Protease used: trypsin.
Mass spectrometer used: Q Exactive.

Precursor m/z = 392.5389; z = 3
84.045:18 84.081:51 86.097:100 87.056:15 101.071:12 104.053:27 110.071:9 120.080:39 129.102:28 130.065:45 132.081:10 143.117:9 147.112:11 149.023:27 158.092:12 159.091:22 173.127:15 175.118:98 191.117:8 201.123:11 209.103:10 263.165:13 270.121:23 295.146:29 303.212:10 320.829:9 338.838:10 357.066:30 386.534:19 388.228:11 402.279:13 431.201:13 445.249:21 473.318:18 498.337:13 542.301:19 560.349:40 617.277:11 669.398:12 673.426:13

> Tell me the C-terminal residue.
Arginine (R).

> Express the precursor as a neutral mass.
1174.595 Da, from (m/z − 1.00728) × 3.

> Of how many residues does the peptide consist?
Number of residues: 9.

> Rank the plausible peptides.
QYRWPGNVR 99%

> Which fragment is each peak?
- immonium Q-NH3, 84.05
- immonium N, 87.06
- a(1), 101.07
- y(1)-NH3, 158.09
- immonium W, 159.09
- y(1), 175.12
- prec-H2O³⁺, 386.53
- y(3), 388.23
- b(3)-NH3, 431.20
- y(4), 445.25
- y(5), 542.30
- b(4)-NH3, 617.28